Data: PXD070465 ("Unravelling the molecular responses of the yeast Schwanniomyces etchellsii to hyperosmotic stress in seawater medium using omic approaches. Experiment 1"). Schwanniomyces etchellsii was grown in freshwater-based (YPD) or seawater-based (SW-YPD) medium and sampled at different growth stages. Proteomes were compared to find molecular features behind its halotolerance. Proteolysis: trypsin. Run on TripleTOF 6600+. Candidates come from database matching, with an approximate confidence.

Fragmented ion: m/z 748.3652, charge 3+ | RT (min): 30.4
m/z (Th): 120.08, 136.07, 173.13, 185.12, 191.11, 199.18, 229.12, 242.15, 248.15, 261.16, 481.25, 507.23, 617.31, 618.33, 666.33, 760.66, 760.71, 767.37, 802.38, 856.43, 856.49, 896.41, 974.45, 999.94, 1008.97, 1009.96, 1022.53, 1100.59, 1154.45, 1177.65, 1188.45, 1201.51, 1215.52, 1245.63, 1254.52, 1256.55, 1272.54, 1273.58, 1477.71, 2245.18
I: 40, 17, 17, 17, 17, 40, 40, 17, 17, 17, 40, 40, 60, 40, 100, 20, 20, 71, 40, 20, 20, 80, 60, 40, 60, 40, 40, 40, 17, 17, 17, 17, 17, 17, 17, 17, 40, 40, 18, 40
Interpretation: IIPQFMLQGGDFETGQGYGGK (prob. 0.90)
Modified residues: none | Formula: C101H151N25O31S | Calculated mass: 2242.0729 Da | Precursor error: +0.4 ppm | Stretches of unproven order: P3-Q8, G10-F12, G15-K21
Explained peaks: a2 199.18, PQFML internal 617.31, y7 666.33, y8 767.37, y9 896.41, y19-H2O^2 999.94, y19^2 1008.97, y12 1215.52, y13-H2O 1254.52, y13 1272.54